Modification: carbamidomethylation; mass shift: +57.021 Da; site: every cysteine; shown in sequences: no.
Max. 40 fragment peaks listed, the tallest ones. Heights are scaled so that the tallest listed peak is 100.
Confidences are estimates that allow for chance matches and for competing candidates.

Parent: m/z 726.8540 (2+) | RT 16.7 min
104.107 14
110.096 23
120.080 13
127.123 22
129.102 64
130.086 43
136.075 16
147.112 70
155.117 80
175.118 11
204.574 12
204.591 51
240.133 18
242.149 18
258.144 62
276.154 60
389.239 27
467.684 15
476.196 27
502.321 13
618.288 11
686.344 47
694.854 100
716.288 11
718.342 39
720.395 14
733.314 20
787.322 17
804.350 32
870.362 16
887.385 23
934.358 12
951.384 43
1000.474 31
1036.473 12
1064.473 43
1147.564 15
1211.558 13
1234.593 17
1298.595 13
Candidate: [Delta:H(2)C(2)]-KSFNDDAM[Oxidation]LIEK
Probability: 0.90
Mods: an acetaldehyde adduct on the N-terminus and oxidation on M8
Matched intensity: 82%
Cleavages seen: 9 of 11
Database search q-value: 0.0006
Protein match: Methylcrotonoyl-CoA carboxylase subunit alpha, mitochondrial (Mccc1, Q99MR8)
Species: Mus musculus
Measured neutral mass: 1451.693 Da
Residues the ladder does not order: F3-D5
Assignments: imm(F) at 120.08, a1 at 127.12, y1-H2O at 129.10, y1-NH3 at 130.09, y1 at 147.11, b1 at 155.12, b2 at 242.15, y2-H2O at 258.14, y2 at 276.15, y3 at 389.24, b8-NH3^2+ at 467.68, b8^2+ at 476.20, y4 at 502.32, b5 at 618.29, precursor-CH4SO^2+ at 694.85, b6-NH3 at 716.29, precursor-NH3^2+ at 718.34, y6 at 720.40, b6 at 733.31, b7-NH3 at 787.32, b7 at 804.35, b8-CH4SO at 887.39, b8-NH3 at 934.36, b8 at 951.38, b9-CH4SO at 1000.47, a9 at 1036.47, b9 at 1064.47, y10-CH4SO at 1147.56, y10 at 1211.56, y11-CH4SO at 1234.59, y11 at 1298.60

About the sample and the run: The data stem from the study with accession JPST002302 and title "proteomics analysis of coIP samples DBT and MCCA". Biological source: Mus musculus. Conditions of this sample: genotype: wild type; treatment: anti-MCCA antibody pull-down. The peptides result from digestion with trypsin. Precursors were fragmented using HCD; instrument: Q Exactive.